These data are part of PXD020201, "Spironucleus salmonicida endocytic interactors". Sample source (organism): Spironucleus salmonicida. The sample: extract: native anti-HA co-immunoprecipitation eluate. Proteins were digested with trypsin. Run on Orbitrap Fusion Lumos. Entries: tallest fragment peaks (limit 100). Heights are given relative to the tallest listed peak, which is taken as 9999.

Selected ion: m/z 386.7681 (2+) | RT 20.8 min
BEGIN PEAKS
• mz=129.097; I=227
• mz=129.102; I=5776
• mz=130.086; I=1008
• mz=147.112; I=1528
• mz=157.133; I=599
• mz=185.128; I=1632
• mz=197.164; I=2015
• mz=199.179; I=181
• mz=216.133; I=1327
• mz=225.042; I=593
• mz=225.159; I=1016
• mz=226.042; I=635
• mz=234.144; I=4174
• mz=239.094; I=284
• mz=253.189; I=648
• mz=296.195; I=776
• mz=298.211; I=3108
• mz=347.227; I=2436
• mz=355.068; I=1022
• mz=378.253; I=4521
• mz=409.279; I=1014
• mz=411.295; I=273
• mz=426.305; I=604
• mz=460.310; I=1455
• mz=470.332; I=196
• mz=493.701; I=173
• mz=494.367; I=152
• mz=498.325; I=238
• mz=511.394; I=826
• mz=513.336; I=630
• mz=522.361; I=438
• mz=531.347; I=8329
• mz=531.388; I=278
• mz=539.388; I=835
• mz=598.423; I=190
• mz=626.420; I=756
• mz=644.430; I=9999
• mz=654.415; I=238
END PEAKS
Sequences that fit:
  KLALLSK [very strong]
Formula: C36H69N9O9
Monoisotopic mass: 771.5218 Da
Matched intensity: 89%
Species: Spironucleus salmonicida
Measured neutral mass: 771.522 Da
Residues whose order the peaks leave open: none
Ions assigned:
- y6, 644.430
- y5, 531.347
- y1-H2O, 129.102
- precursor-NH3 2+, 378.253
- y2, 234.144
- int(LAL), 298.211
- y3, 347.227
- int(LA), 185.128
- y1, 147.112
- y4, 460.310
- y2-H2O, 216.133
- b2-NH3, 225.159
- b4-NH3, 409.279
- y1-NH3, 130.086
- b5, 539.388
- a5, 511.394
- b3-NH3, 296.195
- b6, 626.420
- y5-H2O, 513.336
- b4, 426.305
- int(LA-CO), 157.133
- b5-NH3, 522.361
- int(LALL), 411.295
- a6, 598.423